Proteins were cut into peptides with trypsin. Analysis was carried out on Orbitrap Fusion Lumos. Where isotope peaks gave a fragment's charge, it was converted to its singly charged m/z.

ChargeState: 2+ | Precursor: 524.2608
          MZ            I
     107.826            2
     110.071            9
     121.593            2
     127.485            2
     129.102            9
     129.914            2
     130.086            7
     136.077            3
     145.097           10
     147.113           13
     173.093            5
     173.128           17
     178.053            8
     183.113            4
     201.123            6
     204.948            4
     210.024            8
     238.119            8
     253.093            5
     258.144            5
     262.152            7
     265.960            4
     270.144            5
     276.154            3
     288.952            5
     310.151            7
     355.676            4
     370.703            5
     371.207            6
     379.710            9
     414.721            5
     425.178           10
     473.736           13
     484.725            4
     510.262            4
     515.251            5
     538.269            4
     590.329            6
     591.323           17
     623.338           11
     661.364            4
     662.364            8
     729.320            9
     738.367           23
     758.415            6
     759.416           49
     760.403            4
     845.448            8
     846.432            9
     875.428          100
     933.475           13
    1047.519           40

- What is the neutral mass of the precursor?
  1046.507 Da, calculated as (m/z − 1.00728) × 2.

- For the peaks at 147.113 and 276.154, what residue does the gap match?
  Gap: 129.041 | Match: glutamate (E) | Residue mass: 129.043

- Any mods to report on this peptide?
  The answer is no.

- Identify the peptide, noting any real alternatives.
  1. TAHDISFEK (confidence 99%)

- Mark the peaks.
  875.428 = y7 | 738.367 = y6 | 173.128 = internal-IS-28 | 473.736 = y8^2 | 147.113 = y1 | 623.338 = y5 | 145.097 = a2 | 425.178 = b4 | 129.102 = y1-18 | 110.071 = imm H | 310.151 = b3 | 130.086 = y1-17 | 201.123 = internal-IS | 258.144 = y2-18 | 515.251 = p-18^2 | 253.093 = internal-HD | 173.093 = b2 | 183.113 = internal-IS-18 | 276.154 = y2

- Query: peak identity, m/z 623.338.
  m/z 623.338, ion y5, the last 5 residues (ISFEK), charge 1+.

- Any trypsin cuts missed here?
  No missed cleavages.

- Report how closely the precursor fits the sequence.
  The calculated m/z equals 524.2589; accordingly, the error equals +3.6 ppm.

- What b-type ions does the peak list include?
  b2, b3 and b4.